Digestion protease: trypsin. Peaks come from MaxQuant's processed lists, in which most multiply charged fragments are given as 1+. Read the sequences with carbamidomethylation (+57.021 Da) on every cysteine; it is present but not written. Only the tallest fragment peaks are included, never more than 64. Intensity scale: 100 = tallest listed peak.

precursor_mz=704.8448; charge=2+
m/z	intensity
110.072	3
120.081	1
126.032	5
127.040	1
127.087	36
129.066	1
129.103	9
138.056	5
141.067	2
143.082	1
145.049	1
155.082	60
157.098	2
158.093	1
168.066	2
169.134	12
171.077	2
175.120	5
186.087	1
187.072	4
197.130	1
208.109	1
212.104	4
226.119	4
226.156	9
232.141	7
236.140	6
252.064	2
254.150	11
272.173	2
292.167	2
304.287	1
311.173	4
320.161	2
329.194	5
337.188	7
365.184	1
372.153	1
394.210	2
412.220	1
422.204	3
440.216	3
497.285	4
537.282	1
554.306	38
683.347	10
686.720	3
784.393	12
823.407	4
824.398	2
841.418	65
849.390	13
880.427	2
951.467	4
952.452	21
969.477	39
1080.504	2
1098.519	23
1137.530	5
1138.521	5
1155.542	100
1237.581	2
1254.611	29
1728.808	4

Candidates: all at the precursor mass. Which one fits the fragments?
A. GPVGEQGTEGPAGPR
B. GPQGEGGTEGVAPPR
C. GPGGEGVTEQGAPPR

Answer: A

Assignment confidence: secure
Matched peaks: 127.09 a2 | 129.07 internal-AG | 129.10 internal-VG-CO | 155.08 b2 | 157.10 internal-VG | 158.09 y1-NH3 | 169.13 internal-PV-CO | 175.12 y1 | 186.09 internal-QG | 187.07 internal-GE | 197.13 internal-PV | 226.12 internal-GPA | 226.16 a3 | 236.14 b3-H2O | 254.15 b3 | 272.17 y2 | 311.17 b4 | 329.19 y3 | 372.15 internal-GEQG | 412.22 a5 | 422.20 b5-H2O | 440.22 b5 | 497.29 y5 | 537.28 y6-NH3 | 554.31 y6 | 683.35 y7 | 784.39 y8 | 823.41 y9-H2O | 824.40 y9-NH3 | 841.42 y9 | 951.47 y10-H2O | 952.45 y10-NH3 | 969.48 y10 | 1080.50 b12 | 1098.52 y11 | 1137.53 b13 | 1138.52 y12-NH3 | 1155.54 y12 | 1237.58 y13-NH3 | 1254.61 y13